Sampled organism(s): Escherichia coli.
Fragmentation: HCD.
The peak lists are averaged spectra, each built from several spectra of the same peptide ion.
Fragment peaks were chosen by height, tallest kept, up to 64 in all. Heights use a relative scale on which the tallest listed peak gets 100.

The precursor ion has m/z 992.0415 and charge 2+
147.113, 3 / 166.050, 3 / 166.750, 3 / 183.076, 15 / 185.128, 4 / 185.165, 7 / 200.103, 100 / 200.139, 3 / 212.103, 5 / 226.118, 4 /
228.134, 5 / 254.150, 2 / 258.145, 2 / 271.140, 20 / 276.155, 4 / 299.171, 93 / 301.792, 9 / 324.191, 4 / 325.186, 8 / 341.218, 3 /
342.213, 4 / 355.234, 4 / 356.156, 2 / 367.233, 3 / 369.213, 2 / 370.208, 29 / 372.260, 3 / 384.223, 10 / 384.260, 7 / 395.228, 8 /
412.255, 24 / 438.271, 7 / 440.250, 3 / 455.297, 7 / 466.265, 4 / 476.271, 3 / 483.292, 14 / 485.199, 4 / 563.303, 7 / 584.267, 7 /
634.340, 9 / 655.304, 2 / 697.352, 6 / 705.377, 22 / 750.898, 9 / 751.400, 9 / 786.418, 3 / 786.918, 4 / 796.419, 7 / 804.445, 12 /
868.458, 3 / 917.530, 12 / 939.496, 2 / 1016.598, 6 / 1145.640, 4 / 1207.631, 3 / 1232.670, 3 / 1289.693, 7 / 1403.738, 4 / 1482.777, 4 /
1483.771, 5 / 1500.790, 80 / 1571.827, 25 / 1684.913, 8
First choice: AQVIAPNGSEVLVAASTVEK - 99%
Calculated mass: 1982.0684 Da; Protein: Large ribosomal subunit protein uL18 (rplR, P0C018); Protein positions: 37-56; Taxon: Escherichia coli; Stretches of unproven order: A1-Q2, T17-V18
What each peak is:
- y1, 147.113
- b2-NH3, 183.076
- internal IA, 185.128
- b2, 200.103
- internal QV-CO, 200.139
- internal PN, 212.103
- internal QV, 228.134
- y2-H2O, 258.145
- y2, 276.155
- b3, 299.171
- internal QVI, 341.218
- internal LVAA, 355.234
- internal PNGS, 356.156
- a4, 384.260
- b4-NH3, 395.228
- b4, 412.255
- a5, 455.297
- b5-NH3, 466.265
- y4, 476.271
- b5, 483.292
- internal PNGSE, 485.199
- y5, 563.303
- internal PNGSEV, 584.267
- y6, 634.340
- y7, 705.377
- y15++, 750.898
- y15++ isotope, 751.400
- y16++, 786.418
- y16++ isotope, 786.918
- y8, 804.445
- y9, 917.530
- y10, 1016.598
- y11, 1145.640
- y12, 1232.670
- y13, 1289.693
- y14, 1403.738
- y15-H2O, 1482.777
- y15-NH3, 1483.771
- y15, 1500.790
- y16, 1571.827
- y17, 1684.913